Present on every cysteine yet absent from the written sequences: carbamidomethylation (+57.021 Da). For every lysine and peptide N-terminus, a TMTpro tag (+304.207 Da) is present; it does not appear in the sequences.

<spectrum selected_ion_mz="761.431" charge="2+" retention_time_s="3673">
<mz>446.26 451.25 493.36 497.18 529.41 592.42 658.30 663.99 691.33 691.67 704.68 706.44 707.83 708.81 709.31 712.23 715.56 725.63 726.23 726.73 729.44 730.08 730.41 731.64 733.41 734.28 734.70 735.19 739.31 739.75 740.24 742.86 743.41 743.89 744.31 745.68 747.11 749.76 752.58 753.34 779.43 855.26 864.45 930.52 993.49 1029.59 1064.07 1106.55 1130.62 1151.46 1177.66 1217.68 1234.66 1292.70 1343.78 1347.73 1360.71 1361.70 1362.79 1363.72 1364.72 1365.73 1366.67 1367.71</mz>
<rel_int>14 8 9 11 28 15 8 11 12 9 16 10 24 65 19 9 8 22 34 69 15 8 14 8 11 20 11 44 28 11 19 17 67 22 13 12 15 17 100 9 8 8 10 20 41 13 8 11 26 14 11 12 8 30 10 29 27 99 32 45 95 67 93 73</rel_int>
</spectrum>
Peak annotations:
ion	m/z
y5	529.41
y6 +E	658.30
y7 +A	729.44
y9 +NS	930.52
y10 +V	1029.59
y11 +T	1130.62
b2 +ST	493.36
b3 +V	592.42
b4 +N	706.44
b6 +SA	864.45
b7 +E	993.49
b8 +L	1106.55
b9 +A	1177.66
b10 +G	1234.66
b11 +L	1347.73
b10-NH3	1217.68
precursor-H2O^2	752.58
First choice: STVNSAELAGLR
ID confidence: 99%
Modifications: only the fixed ones
Elemental formula: C58[13C]7H113N17[15N]2O22
Matched intensity: 22%
Bond coverage: 11 of 11
Species: Streptomyces formicae
Residues the ladder does not order: none

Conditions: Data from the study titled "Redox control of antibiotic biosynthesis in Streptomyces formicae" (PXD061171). Sample from Streptomyces formicae. Protein digestion was performed with trypsin. Spectra were recorded on Orbitrap Eclipse using CID fragmentation. Expect fragment mass errors of up to 0.5 m/z.